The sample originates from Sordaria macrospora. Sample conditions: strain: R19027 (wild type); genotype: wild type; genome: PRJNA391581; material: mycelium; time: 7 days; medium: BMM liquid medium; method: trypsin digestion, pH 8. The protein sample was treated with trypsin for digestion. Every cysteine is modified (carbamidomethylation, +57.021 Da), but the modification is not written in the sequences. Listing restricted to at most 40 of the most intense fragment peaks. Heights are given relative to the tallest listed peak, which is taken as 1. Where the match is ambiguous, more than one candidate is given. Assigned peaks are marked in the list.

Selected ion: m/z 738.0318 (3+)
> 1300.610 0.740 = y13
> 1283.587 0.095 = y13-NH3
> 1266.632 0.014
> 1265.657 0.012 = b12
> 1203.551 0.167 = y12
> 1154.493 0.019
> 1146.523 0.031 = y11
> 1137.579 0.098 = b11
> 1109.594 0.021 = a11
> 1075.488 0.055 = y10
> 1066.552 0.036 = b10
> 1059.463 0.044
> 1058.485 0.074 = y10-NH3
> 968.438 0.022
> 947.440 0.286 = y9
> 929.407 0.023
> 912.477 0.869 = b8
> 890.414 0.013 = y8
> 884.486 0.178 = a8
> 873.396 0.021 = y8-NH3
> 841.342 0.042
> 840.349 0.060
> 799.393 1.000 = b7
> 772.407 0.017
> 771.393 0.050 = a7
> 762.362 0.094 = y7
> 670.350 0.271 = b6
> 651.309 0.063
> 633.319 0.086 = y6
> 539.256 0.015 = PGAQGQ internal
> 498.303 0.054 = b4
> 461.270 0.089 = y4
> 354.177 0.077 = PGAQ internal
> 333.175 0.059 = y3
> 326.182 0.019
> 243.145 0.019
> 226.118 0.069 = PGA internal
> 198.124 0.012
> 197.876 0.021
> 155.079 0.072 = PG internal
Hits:
1. RELVGDEIPGAQGQEGDKGEK: 99%
Precursor error: -1.4 ppm
Intensity explained: 93%
Bond coverage: 13 of 20
Organism: Sordaria macrospora
Residues whose order the peaks leave open: R1-V4, G5-D6, G16-D17, G19-K21